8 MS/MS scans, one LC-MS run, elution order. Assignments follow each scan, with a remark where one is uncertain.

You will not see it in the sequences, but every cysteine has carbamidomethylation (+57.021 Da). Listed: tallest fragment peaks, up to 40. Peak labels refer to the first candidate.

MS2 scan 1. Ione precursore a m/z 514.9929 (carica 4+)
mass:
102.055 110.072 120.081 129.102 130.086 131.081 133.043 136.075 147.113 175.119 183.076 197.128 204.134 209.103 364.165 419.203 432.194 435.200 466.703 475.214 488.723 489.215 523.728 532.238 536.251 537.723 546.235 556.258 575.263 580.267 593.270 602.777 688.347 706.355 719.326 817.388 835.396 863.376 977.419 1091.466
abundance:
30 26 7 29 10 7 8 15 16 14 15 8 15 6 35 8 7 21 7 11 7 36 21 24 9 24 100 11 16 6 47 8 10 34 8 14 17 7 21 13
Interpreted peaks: 147.113 is y1 +K | 204.134 is y2 +G | 364.165 is y3 +C | 435.200 is y4 +A | 536.251 is y5 +T | 593.270 is y6 +G | 706.355 is y7 +L | 835.396 is y8 +E | 129.102 is y1-18 | 130.086 is y1-17 | 575.263 is y6-18 | 688.347 is y7-18 | 817.388 is y8-18 | 183.076 is b2-18 | 419.203 is b4-18 | 556.258 is b5-18 | 719.326 is b6-18 | 863.376 is b8-18 | 432.194 is b8-18^2+ | 977.419 is b9-18 | 489.215 is b9-18^2+ | 1091.466 is b10-18 | 546.235 is b10-18^2+ | 602.777 is b11-18^2+ | 102.055 is imm E | 110.072 is imm H | 133.043 is imm C(cam) | 136.075 is imm Y
Leading candidate: (ac)-TGVHHYSGNNIELGTACGK
Match confidence: 90%
Precursor error: -0.4 ppm; Intensity explained: 81%; Backbone bonds with an ion: 8 of 18; Source protein: Large ribosomal subunit protein eL30 (RPL30, P62888); Protein's organism: Homo sapiens; Order not shown by the fragments: T1-I11

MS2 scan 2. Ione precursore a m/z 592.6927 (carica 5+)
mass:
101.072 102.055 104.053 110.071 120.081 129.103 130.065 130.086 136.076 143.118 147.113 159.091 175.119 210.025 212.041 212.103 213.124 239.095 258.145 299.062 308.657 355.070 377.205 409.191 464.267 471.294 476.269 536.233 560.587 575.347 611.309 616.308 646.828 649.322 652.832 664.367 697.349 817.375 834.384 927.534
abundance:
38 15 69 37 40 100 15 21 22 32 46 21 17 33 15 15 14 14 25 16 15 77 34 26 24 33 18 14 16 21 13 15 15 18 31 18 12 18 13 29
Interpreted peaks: 147.113 is y1 +K | 377.205 is y3 +TE | 476.269 is y4 +V | 575.347 is y5 +V | 129.103 is y1-18 | 130.086 is y1-17 | 258.145 is y2-18 | 101.072 is imm Q | 102.055 is imm E | 104.053 is imm M | 110.071 is imm H | 120.081 is imm F
Leading candidate: (ac)-M(ox)PSHQGAEQQQQQHHVFISQVVTEK
Match confidence: 60%

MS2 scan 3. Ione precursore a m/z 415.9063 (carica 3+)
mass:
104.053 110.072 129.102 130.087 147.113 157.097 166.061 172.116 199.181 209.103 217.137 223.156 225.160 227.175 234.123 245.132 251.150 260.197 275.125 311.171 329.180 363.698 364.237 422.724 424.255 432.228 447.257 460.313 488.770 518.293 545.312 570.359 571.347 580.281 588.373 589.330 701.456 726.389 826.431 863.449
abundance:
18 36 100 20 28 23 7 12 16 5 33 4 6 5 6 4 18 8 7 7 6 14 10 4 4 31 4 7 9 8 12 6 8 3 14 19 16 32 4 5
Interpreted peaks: 147.113 is y1 +K | 447.257 is y4 +NSV | 518.293 is y5 +A | 589.330 is y6 +A | 726.389 is y7 +H | 363.698 is y7^2+ | 863.449 is y8 +H | 432.228 is y8^2+ | 488.770 is y9^2+ +L | 545.312 is y10^2+ +L | 157.097 is b1 +(carb)-I | 130.087 is y1-17 | 129.102 is a1 | 199.181 is internal LL-28 | 209.103 is internal HA | 223.156 is internal LH-28 | 227.175 is internal LL | 251.150 is internal LH | 275.125 is internal HH | 364.237 is internal LLH | 110.072 is imm H
Leading candidate: (carb)-ILLHHAANSVK
Match confidence: 99%
Precursor error: -1.5 ppm; Intensity explained: 70%; Backbone bonds with an ion: 8 of 10; Source protein: Succinate-semialdehyde dehydrogenase, mitochondrial (ALDH5A1, P51649); Protein's organism: Homo sapiens; Order not shown by the fragments: N8-V10

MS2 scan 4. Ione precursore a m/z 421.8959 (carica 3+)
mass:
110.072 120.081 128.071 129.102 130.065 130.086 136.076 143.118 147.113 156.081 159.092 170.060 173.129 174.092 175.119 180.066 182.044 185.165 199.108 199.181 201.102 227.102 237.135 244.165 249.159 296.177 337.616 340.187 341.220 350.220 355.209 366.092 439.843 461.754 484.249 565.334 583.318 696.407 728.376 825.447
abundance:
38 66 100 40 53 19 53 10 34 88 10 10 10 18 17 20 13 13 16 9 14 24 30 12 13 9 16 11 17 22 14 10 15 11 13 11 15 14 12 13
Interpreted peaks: 147.113 is y1 +K | 355.209 is y3 +HA | 484.249 is y4 +E | 583.318 is y5 +V | 696.407 is y6 +L | 825.447 is y7 +E | 461.754 is y8^2+ +P | 129.102 is y1-18 | 130.086 is y1-17 | 201.102 is a1 | 340.187 is internal LPE | 110.072 is imm H | 159.092 is imm W
Leading candidate: (ac)-WLPELVEHAK
Match confidence: 99%
Precursor error: -0.0 ppm; Intensity explained: 26%; Backbone bonds with an ion: 7 of 9; Source protein: Methylmalonate-semialdehyde/malonate-semialdehyde dehydrogenase [acylating], mitochondrial (ALDH6A1, Q02252); Protein's organism: Homo sapiens; Order not shown by the fragments: W1-L2, H8-A9

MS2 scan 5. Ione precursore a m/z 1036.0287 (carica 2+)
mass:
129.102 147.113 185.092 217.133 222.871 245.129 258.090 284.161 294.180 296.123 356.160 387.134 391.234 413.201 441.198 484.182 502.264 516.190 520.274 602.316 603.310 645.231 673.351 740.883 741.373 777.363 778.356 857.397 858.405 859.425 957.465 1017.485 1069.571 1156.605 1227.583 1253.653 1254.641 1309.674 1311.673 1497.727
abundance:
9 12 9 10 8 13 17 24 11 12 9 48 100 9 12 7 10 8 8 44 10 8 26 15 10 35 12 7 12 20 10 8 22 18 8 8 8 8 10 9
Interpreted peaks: 147.113 is y1 +K | 602.316 is y5 | 673.351 is y6 +A | 859.425 is y7 +W | 1069.571 is y9 +PI | 1156.605 is y10 +S | 129.102 is y1-18 | 1309.674 is y12-17 | 185.092 is b2-18 | 284.161 is b3-18
Leading candidate: TTVVNDNGLSPIWAPTQEK picked at isotope +1
Match confidence: 80%
Alternatives: TTVVNDN(deam)GLSPIWAPTQEK, probability 10%
Source protein: 1-phosphatidylinositol 4,5-bisphosphate phosphodiesterase gamma-2 (PLCG2, P16885); Protein's organism: Homo sapiens

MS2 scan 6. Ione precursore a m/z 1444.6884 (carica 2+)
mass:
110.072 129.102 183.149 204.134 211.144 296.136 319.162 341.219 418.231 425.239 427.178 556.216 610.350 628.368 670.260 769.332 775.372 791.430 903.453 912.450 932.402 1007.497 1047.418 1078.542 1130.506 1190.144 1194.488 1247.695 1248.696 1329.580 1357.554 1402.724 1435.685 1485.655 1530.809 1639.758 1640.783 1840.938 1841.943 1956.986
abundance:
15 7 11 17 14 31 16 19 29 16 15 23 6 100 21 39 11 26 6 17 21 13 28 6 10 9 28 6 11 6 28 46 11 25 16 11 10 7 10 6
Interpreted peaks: 204.134 is y2 +GK | 319.162 is y3 +D | 418.231 is y4 +V | 628.368 is y6 +PI | 791.430 is y7 +Y | 1007.497 is y9 +SE | 1078.542 is y10 +A | 1402.724 is y13 +PNL | 1530.809 is y14 +K | 1840.938 is y16 +FY | 296.136 is b3 +GTH | 427.178 is b4 +M | 556.216 is b5 +E | 670.260 is b6 +N | 769.332 is b7 +V | 932.402 is b8 +Y | 1047.418 is b9 +D | 1194.488 is b10 +F | 1357.554 is b11 +Y | 1485.655 is b12 +K | 1130.506 is b19^2+ | 129.102 is y1-18 | 610.350 is y6-18 | 903.453 is y8-17 | 1435.685 is parent-17^2+ | 183.149 is internal PI-28 | 211.144 is internal PI | 425.239 is internal PIVD | 110.072 is imm H | 1841.943 is y16 isotope
Leading candidate: GTHMENVYDFYKPNLASEYPIVDGK picked at isotope +1
Match confidence: 90%
Intensity explained: 86%; Backbone bonds with an ion: 17 of 24; Source protein: Hydroxymethylglutaryl-CoA synthase, mitochondrial (HMGCS2, P54868); Protein's organism: Homo sapiens; Order not shown by the fragments: G1-H3, P13-L15, S17-E18, P20-I21, G24-K25

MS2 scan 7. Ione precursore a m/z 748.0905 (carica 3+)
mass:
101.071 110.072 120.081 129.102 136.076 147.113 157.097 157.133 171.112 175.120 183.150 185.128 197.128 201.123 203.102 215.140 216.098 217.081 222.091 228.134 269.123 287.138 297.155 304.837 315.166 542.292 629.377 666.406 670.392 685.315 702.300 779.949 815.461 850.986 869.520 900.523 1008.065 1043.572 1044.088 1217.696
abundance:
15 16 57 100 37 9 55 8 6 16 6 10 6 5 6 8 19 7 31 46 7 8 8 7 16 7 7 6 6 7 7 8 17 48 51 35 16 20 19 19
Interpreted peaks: 147.113 is y1 +K | 869.520 is y8 | 1217.696 is y11 +GYK | 779.949 is y14^2+ +LDL | 815.461 is y15^2+ +A | 850.986 is y16^2+ +A | 900.523 is y17^2+ +V | 1008.065 is y19^2+ +SQ | 157.097 is b1 +(carb)-I | 228.134 is b2 +A | 315.166 is b3 +S | 542.292 is b5 +QV | 297.155 is b3-18 | 129.102 is a1 | 157.133 is internal AL-28 | 171.112 is internal VA | 185.128 is internal AL | 216.098 is internal SQ | 101.071 is imm Q | 136.076 is imm Y
Leading candidate: (carb)-IASQVAALDLGYKPGVEAIRK
Match confidence: 99%
Precursor error: +0.7 ppm; Intensity explained: 68%; Backbone bonds with an ion: 10 of 20; Source protein: NADH-ubiquinone oxidoreductase 75 kDa subunit, mitochondrial (NDUFS1, P28331); Protein's organism: Homo sapiens; Order not shown by the fragments: L8-L10, G11-K13, P14-R20

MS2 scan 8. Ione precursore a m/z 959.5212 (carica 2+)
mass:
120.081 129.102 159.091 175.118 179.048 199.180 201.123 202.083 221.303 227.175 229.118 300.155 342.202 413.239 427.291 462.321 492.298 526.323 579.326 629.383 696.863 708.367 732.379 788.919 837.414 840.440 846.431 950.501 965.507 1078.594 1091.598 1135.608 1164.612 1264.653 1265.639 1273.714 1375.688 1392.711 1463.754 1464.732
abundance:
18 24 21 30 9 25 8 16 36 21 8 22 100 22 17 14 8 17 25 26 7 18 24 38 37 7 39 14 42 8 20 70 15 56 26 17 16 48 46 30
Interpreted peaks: 175.118 is y1 +R | 492.298 is y4 +GFL | 579.326 is y5 +S | 708.367 is y6 +E | 837.414 is y7 +E | 965.507 is y8 +K | 1078.594 is y9 +L | 1135.608 is y10 +G | 1264.653 is y11 +E | 1392.711 is y12 +Q | 696.863 is y12^2+ | 1463.754 is y13 +A | 732.379 is y13^2+ | 788.919 is y14^2+ +L | 846.431 is y15^2+ +D | 227.175 is b2 +LL | 342.202 is b3 +D | 526.323 is b5 +LA | 840.440 is b8 +QEG | 1375.688 is y12-17 | 199.180 is a2 | 950.501 is parent-18^2+ | 201.123 is internal LD-28 | 229.118 is internal LD | 300.155 is internal DLA | 413.239 is internal LDLA | 120.081 is imm F
Leading candidate: LLDLAQEGLKEESGFLR
Match confidence: 99%
Precursor error: +3.7 ppm; Intensity explained: 74%; Backbone bonds with an ion: 13 of 16; Order not shown by the fragments: G14-L16

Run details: Taxon: Homo sapiens. Experimental condition: material: liver tissue; method: LC-MS/MS, Q Exactive HF. The digesting enzyme was trypsin. Tandem mass spectra were obtained by HCD.